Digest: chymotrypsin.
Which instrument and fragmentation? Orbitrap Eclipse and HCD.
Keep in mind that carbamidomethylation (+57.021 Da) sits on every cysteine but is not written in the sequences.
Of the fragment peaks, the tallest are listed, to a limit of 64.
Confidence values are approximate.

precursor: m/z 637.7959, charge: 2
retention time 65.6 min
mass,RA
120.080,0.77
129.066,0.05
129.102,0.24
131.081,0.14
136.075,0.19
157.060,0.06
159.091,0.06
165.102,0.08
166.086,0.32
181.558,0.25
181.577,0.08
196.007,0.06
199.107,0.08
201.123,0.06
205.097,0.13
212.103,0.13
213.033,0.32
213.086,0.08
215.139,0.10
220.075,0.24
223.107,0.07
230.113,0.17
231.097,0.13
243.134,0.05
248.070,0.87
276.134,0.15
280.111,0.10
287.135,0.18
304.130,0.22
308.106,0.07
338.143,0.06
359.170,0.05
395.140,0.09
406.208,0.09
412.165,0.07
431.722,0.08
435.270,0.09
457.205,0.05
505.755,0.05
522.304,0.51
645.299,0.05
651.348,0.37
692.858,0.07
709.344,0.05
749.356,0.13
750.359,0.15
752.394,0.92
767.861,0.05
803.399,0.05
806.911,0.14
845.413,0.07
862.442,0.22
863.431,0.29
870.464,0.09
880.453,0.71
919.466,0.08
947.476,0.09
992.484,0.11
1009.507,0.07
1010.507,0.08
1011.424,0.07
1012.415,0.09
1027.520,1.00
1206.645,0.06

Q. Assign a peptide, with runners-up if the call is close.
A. SCFQTESRLF [high, 99%]

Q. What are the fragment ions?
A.
F immonium 120.080
y1 166.086
int QT-H2O 212.103
int TE-H2O 213.086
a2 220.075
int QT 230.113
int TE 231.097
b2 248.070
int FQ 276.134
int CF-CO 280.111
int CF 308.106
b3 395.140
y7-H2O++ 431.722
y3 435.270
y8-NH3++ 505.755
y4 522.304
y5 651.348
y6 752.394
y7-H2O 862.442
y7-NH3 863.431
y7 880.453
y8-H2O 1009.507
y8-H2O M+1 1010.507
y8 1027.520

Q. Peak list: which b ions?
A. b2 and b3.